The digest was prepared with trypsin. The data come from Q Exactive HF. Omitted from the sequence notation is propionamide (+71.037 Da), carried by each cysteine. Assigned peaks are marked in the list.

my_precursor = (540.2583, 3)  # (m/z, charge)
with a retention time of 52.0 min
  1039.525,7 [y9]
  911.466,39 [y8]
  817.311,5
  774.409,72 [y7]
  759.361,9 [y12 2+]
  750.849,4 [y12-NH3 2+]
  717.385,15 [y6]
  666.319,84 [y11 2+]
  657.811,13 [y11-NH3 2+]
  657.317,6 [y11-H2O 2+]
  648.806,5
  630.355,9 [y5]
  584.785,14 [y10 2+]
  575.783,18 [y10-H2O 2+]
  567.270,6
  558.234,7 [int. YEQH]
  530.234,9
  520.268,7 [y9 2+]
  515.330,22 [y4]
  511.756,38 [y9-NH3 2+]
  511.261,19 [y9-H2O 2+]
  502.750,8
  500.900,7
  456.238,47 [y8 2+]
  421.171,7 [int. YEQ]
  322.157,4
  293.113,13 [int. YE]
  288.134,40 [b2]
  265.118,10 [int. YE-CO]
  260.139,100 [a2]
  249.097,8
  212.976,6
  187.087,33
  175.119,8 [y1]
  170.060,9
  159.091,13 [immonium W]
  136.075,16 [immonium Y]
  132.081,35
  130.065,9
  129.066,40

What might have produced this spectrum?
TWYEQHGSDLNLR
Estimated probability: 0.99

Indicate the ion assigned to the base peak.
mz=260.139; ion=a2; description=the first 2 residues (TW), charge 1+, minus CO